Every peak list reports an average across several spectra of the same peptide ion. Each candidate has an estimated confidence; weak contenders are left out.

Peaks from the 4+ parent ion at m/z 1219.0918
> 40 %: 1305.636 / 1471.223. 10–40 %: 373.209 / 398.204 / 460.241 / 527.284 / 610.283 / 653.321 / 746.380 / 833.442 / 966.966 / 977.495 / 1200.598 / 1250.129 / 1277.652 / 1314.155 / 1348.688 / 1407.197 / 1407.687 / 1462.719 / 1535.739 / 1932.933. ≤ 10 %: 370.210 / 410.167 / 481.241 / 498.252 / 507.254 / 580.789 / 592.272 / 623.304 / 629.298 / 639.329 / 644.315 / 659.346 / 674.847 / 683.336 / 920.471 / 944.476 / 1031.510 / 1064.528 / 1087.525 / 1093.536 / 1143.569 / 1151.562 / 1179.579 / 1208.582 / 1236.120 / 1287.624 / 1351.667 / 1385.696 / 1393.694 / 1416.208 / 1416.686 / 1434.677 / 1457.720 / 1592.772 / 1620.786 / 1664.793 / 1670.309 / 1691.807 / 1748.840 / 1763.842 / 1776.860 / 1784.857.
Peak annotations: {"373.21": "y_3", "460.24": "y_4", "623.30": "y_5", "833.44": "y_7", "920.47": "y_8", "977.50": "y_9", "1064.53": "y_10", "1151.56": "y_11", "1208.58": "y_12", "1305.64": "y_13", "653.32": "y_13(2+)", "1434.68": "y_14", "1691.81": "y_17", "1748.84": "y_18", "1932.93": "y_20", "966.97": "y_20(2+)", "1670.31": "y_34(2+)", "659.35": "b_6", "746.38": "b_7", "944.48": "b_9", "1031.51": "b_10", "1277.65": "b_12", "639.33": "b_12(2+)", "1348.69": "b_13", "674.85": "b_13(2+)", "1776.86": "b_18", "1143.57": "b_23(2+)", "1200.60": "b_24(2+)", "1250.13": "b_25(2+)", "1314.16": "b_26(2+)", "1407.20": "b_27(2+)", "1471.22": "b_28(2+)", "1784.86": "b_35(2+)", "1287.62": "y_13-H2O", "644.32": "y_13-H2O(2+)", "507.25": "b_10-H2O(2+)", "580.79": "b_11-H2O(2+)", "1462.72": "b_28-NH3(2+)", "398.20": "int. PSGGV", "1407.69": "b_27(2+) iso1"}
Interpretation: RISNSTSPTSFVAWGGGAGTTHLNVQWQPSGGVTEPGSSGSPIYSPEK
Conf.: high
Modifications: none | Formula: C213H322N60O72 | Calculated mass: 4872.3380 Da | Share of listed intensity explained: 77%

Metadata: The biological material was derived from Escherichia coli. Frag. method: HCD.